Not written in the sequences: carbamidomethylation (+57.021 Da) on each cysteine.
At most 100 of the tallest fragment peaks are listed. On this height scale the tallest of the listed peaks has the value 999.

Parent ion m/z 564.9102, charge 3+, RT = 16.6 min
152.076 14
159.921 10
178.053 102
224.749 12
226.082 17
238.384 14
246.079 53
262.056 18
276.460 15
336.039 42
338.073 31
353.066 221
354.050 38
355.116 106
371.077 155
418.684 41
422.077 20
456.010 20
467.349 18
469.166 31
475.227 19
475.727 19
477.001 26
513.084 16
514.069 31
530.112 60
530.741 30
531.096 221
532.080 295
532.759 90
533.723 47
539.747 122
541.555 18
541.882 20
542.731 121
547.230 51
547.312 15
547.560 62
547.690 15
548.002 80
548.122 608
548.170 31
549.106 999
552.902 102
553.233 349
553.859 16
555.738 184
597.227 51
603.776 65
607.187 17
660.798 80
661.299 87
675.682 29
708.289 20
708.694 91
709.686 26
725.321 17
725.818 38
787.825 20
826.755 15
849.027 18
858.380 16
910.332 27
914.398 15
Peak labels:
539.747: y8++
661.299: y10++ isotope
660.798: y10++
603.776: y9++
597.227: b5-H2O+
418.684: y6++
469.166: b4-H2O+
530.741: y8-H2O++
708.289: b11++
475.727: y7++ isotope
475.227: y7++
226.082: b2-H2O+
725.321: y11++
Match: ENENQEIHYEEMK - 90%
Modifications: none | Calculated monoisotopic mass: 1691.7097 Da | Bond coverage: 7 of 12 | Order not shown by the fragments: E1-N2, H8-E11, M12-K13

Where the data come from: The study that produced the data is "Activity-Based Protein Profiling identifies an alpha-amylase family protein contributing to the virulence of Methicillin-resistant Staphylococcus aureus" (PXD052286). The sample analysed here came from Staphylococcus aureus. Recorded for this sample: strain: USA300 JE2; material: cells; medium: tryptic soy agar with 100 mM MgCl2; time: 24 h growth; extract: streptavidin enrichment of probe-labelled proteins. The proteins had been digested by trypsin. Fragment spectra were generated by CID and measured on LTQ Orbitrap.